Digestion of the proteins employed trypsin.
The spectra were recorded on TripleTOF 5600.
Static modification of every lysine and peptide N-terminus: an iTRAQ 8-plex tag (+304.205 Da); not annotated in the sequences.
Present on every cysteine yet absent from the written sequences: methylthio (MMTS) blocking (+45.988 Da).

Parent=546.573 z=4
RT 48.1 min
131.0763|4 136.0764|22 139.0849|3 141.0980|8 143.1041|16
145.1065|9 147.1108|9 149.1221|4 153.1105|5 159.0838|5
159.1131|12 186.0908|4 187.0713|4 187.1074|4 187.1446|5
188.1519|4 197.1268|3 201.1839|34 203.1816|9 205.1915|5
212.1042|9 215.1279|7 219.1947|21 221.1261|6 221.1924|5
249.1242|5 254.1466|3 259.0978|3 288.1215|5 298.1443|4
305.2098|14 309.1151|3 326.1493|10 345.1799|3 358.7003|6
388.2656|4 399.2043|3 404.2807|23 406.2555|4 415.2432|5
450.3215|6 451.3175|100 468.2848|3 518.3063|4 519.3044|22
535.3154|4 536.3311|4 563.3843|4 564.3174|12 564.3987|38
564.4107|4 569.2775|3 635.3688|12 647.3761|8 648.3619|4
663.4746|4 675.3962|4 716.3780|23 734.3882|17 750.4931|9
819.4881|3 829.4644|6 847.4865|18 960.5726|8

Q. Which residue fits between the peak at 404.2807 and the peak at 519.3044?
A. A residue mass of 115.0269, that of aspartate (D), matches the observed gap of 115.0237.

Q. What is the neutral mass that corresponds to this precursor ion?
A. First m/z − 1.00728, then × 4: 2182.263 Da.

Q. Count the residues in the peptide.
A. Number of residues: 15.

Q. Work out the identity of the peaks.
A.
ion	m/z
internal SV-CO	159.1131
internal GE	187.0713
internal SV	187.1074
intact tag	305.2098
b1	404.2807
y1	451.3175
b2	519.3044
y2	564.3987
b3	647.3761
y3	663.4746
b4-H2O	716.3780
b4	734.3882
y4	750.4931
a5	819.4881
b5-H2O	829.4644
b5	847.4865
b6	960.5726

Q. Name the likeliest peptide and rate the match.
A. VDQSILTGESVSVIK (prob. 99%)

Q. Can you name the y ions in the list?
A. y1, y2, y3 and y4.